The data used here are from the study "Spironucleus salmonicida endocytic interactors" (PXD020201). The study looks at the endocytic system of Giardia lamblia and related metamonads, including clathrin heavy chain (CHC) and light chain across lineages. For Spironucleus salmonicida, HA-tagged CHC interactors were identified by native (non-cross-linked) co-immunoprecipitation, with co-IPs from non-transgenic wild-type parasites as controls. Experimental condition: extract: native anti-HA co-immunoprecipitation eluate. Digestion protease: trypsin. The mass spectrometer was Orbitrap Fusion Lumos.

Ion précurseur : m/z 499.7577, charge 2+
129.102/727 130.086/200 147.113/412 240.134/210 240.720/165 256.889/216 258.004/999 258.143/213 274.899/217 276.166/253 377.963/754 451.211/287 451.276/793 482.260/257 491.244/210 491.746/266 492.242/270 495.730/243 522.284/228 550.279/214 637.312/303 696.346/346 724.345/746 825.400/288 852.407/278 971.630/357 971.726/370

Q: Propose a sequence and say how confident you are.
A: RYMVSSQK
Match confidence: very high

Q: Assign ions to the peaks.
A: b6 at 724.35 | y1-H2O at 129.10 | y1 at 147.11 | a6 at 696.35 | b5 at 637.31 | b3 at 451.21 | b7 at 852.41 | a4 at 522.28 | b4 at 550.28 | y2-NH3 at 258.14 | precursor-NH3++ at 491.24 | y1-NH3 at 130.09

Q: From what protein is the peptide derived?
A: Ankyrin repeat-containing protein (SS50377_13997, V6LQN0), residues 24 to 31.

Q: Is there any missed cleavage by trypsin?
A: The number of missed sites is 1: after R1.

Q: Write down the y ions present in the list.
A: y1.

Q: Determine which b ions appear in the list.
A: b3, b4, b5, b6 and b7.